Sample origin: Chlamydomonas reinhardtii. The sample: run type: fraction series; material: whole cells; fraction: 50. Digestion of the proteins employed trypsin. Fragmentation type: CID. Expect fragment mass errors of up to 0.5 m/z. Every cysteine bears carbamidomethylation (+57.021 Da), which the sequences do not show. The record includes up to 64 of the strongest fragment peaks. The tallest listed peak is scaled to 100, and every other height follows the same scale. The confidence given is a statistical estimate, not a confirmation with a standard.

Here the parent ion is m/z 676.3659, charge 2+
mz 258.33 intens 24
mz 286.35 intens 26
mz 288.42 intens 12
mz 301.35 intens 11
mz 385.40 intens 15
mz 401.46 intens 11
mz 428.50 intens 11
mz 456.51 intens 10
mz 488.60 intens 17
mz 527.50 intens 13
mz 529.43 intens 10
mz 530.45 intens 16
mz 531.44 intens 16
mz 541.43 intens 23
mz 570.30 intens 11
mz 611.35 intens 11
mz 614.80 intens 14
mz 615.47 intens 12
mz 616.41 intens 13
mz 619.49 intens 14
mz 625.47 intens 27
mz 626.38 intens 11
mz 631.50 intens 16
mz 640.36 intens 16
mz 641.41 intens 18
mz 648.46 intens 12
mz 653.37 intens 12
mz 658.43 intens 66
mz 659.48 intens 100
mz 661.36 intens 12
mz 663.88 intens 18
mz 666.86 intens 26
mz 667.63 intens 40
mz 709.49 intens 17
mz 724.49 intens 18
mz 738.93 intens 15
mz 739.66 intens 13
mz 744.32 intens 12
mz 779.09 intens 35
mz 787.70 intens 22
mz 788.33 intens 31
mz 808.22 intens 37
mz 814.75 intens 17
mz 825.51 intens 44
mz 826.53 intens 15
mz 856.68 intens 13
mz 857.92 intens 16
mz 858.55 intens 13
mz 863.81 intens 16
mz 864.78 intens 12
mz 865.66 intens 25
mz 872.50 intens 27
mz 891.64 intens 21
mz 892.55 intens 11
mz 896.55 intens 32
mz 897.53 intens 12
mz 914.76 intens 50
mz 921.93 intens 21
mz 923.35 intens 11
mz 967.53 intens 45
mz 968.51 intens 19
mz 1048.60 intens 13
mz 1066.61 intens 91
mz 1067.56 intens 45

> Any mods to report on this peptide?
No reportable modification.

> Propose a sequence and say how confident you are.
WVVAATVYESVK
P(correct): 99%

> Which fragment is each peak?
* 286.35 = b2+
* 385.40 = b3+
* 527.50 = b5+
* 625.47 = y5+
* 626.38 = y5+ iso1
* 667.63 = p-H2O++
* 709.49 = b7-H2O+
* 724.49 = y6+
* 825.51 = y7+
* 826.53 = y7+ iso1
* 872.50 = b8-H2O+
* 896.55 = y8+
* 897.53 = y8+ iso1
* 967.53 = y9+
* 968.51 = y9+ iso1
* 1048.60 = y10-H2O+
* 1066.61 = y10+
* 1067.56 = y10+ iso1

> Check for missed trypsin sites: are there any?
None were missed.

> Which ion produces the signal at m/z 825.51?
mz=825.51; ion=y7+; description=the last 7 residues (TVYESVK), charge 1+

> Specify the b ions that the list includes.
b2, b3 and b5.

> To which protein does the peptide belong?
Uncharacterized protein (CHLRE_06g308450v5, A0A2K3DRH6), residues 135 to 146.